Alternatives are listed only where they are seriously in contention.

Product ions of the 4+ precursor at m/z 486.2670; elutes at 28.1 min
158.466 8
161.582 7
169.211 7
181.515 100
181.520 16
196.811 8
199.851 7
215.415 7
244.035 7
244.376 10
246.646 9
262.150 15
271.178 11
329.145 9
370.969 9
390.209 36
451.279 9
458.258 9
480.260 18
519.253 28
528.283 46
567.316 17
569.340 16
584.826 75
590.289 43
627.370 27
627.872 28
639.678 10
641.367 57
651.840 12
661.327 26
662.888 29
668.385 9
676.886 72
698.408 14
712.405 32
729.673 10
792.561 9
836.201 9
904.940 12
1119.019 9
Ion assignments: 262.15 [y(2) +SR], 390.21 [y(3) +Q], 519.25 [y(4) +E], 590.29 [y(5) +A], 661.33 [y(6) +A], 651.84 [y(12)++], 569.34 [b(5)], 528.28 [b(10)++], 584.83 [b(11)++ +L], 641.37 [b(12)++ +L], 676.89 [b(13)++ +A], 712.41 [b(14)++ +A], 329.15 [int AEQ]
Plausible peptides:
1) IREGIASGRDLLAAEQSR 0.99
Mods: none
Cleavages seen: 9 of 17
Organism: Chlamydomonas reinhardtii
Precursor neutral mass: 1941.039 Da
Order not fixed by the main ion series: I1-I5, S7-D10, S17-R18

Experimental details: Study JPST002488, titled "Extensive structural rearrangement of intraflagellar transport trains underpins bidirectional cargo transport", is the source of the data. Source species: Chlamydomonas reinhardtii. The sample: strain: CC-4422 (dhc1b-3, mt+); genotype: dhc1b-3 temperature-sensitive dynein-2 heavy chain mutant; material: cilia; treatment: 34 °C for 10 hours, in situ DSSO cross-linking; medium: Tris-acetate-phosphate (TAP); extract: DSSO cross-linked peptides, size exclusion chromatography fraction; fraction: SEC C4. The proteins were cleaved with trypsin. Recorded on Orbitrap Eclipse.